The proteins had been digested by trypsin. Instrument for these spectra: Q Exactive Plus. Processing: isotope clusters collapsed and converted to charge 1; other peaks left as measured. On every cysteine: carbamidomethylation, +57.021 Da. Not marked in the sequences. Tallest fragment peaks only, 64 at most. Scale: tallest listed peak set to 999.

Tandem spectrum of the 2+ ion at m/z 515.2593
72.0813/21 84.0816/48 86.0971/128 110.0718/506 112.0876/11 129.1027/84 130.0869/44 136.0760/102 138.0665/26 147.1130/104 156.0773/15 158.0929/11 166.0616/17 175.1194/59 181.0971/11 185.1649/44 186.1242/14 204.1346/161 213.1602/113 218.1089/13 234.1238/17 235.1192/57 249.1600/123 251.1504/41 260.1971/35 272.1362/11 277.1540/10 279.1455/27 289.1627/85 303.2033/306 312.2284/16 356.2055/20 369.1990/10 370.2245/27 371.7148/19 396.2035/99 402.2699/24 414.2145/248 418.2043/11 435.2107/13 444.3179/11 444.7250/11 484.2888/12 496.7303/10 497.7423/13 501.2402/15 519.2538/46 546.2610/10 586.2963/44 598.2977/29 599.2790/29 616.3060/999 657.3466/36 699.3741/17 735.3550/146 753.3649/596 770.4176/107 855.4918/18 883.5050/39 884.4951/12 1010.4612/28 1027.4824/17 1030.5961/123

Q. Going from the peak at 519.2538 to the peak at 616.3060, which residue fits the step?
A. Observed 97.0522, residue mass 97.0528, matched to proline (P).

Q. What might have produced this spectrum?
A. YIHPTENR (confident, 99%)

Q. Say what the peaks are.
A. 86.0971 -> Imm-L/I | 110.0718 -> Imm-H | 112.0876 -> Imm-R-NH3 | 136.0760 -> Imm-Y | 158.0929 -> y1-NH3 | 175.1194 -> y1 | 235.1192 -> int(HP) | 249.1600 -> a2 | 251.1504 -> int(IH) | 272.1362 -> y2-NH3 | 277.1540 -> b2 | 289.1627 -> y2 | 396.2035 -> b3-H2O | 414.2145 -> b3 | 418.2043 -> y3 | 501.2402 -> y4-H2O | 519.2538 -> y4 | 598.2977 -> y5-H2O | 599.2790 -> y5-NH3 | 616.3060 -> y5 | 735.3550 -> y6-H2O | 753.3649 -> y6

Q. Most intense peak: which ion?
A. m/z 616.3060 is identified as y5, representing the last 5 residues (PTENR), charge 1+.

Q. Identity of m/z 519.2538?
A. Ion: y4. m/z: 519.2538. Corresponds to the last 4 residues (TENR), charge 1+.

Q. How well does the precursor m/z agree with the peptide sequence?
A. From the calculated m/z, 515.2592, an error of +0.1 ppm follows.